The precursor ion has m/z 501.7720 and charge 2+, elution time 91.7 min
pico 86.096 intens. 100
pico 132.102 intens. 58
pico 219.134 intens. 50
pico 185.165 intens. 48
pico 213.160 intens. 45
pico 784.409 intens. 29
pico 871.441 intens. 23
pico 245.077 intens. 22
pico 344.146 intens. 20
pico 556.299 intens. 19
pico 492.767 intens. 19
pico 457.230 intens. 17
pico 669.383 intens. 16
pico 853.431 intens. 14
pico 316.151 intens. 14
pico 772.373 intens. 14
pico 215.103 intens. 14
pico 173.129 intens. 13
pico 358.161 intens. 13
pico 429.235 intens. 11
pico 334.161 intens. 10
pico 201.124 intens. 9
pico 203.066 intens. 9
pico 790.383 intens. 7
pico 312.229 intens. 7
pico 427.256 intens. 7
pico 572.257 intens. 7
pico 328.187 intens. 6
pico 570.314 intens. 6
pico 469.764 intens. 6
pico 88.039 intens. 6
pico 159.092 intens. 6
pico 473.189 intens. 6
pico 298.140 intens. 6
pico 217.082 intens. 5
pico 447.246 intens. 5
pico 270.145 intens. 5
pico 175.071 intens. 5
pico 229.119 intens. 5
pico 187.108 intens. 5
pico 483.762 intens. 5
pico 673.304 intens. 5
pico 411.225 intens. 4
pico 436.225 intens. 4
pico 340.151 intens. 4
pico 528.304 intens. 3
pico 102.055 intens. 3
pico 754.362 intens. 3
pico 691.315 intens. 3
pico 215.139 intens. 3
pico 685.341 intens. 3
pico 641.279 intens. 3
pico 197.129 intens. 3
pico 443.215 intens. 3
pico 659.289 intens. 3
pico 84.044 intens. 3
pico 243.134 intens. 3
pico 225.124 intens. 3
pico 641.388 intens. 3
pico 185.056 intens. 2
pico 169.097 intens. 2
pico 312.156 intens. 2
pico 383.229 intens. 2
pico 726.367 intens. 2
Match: VLVDELDSL (99%)
Modified residues: none | Molecular formula: C44H75N9O17 | Calculated mass: 1001.5281 Da | Precursor mass error: +1.4 ppm | Share of listed intensity explained: 88% | From protein: Splicing factor 3B subunit 3 (SF3B3, Q15393) | Position in protein: 396-404 | Observed mass: 1001.529 Da | Order not fixed by the main ion series: V1-L2
Peaks accounted for:
pico 86.096 intens. 100 <immonium L/I>
pico 132.102 intens. 58 <y1>
pico 219.134 intens. 50 <y2>
pico 185.165 intens. 48 <a2>
pico 213.160 intens. 45 <b2>
pico 784.409 intens. 29 <b7>
pico 871.441 intens. 23 <b8>
pico 245.077 intens. 22 <int DE>
pico 344.146 intens. 20 <int VDE>
pico 556.299 intens. 19 <b5>
pico 492.767 intens. 19 <precursor-H2O(2+)>
pico 457.230 intens. 17 <int LVDE>
pico 669.383 intens. 16 <b6>
pico 853.431 intens. 14 <b8-H2O>
pico 316.151 intens. 14 <y3-H2O>
pico 772.373 intens. 14 <y7-H2O>
pico 215.103 intens. 14 <int VD>
pico 173.129 intens. 13 <none>
pico 358.161 intens. 13 <int DEL>
pico 429.235 intens. 11 <y4-H2O>
pico 334.161 intens. 10 <y3>
pico 201.124 intens. 9 <y2-H2O>
pico 203.066 intens. 9 <int DS>
pico 790.383 intens. 7 <y7>
pico 312.229 intens. 7 <b3>
pico 427.256 intens. 7 <b4>
pico 572.257 intens. 7 <none>
pico 328.187 intens. 6 <int LVD>
pico 570.314 intens. 6 <none>
pico 469.764 intens. 6 <none>
pico 88.039 intens. 6 <immonium D>
pico 159.092 intens. 6 <none>
pico 473.189 intens. 6 <int DELD>
pico 298.140 intens. 6 <none>
pico 217.082 intens. 5 <int DE-CO>
pico 447.246 intens. 5 <y4>
pico 270.145 intens. 5 <none>
pico 175.071 intens. 5 <int DS-CO>
pico 229.119 intens. 5 <int LD>
pico 187.108 intens. 5 <int VD-CO>
pico 483.762 intens. 5 <none>
pico 673.304 intens. 5 <y6-H2O>
pico 411.225 intens. 4 <none>
pico 436.225 intens. 4 <none>
pico 340.151 intens. 4 <int DEL-H2O>
pico 528.304 intens. 3 <a5>
pico 102.055 intens. 3 <immonium E>
pico 754.362 intens. 3 <none>
pico 691.315 intens. 3 <y6>
pico 215.139 intens. 3 <int EL-CO>
pico 685.341 intens. 3 <none>
pico 641.279 intens. 3 <none>
pico 197.129 intens. 3 <none>
pico 443.215 intens. 3 <none>
pico 659.289 intens. 3 <none>
pico 84.044 intens. 3 <immonium E-H2O>
pico 243.134 intens. 3 <int EL>
pico 225.124 intens. 3 <int EL-H2O>
pico 641.388 intens. 3 <a6>
pico 185.056 intens. 2 <int DS-H2O>
pico 169.097 intens. 2 <none>
pico 312.156 intens. 2 <none>
pico 383.229 intens. 2 <none>
pico 726.367 intens. 2 <none>

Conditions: The biological source of the sample is Homo sapiens. The sample: run type: fraction series; strain: SK-N-MC expressing HLA-A*02:01; material: cells; health: Ewing sarcoma; treatment: interferon gamma; dose: 100 IU/mL; time: 24 h; extract: HLA class I peptides (bb7.2 immunoprecipitation); fraction: 6. Sample preparation did not include digestion with a protease. Recorded with HCD fragmentation (instrument: Orbitrap Fusion).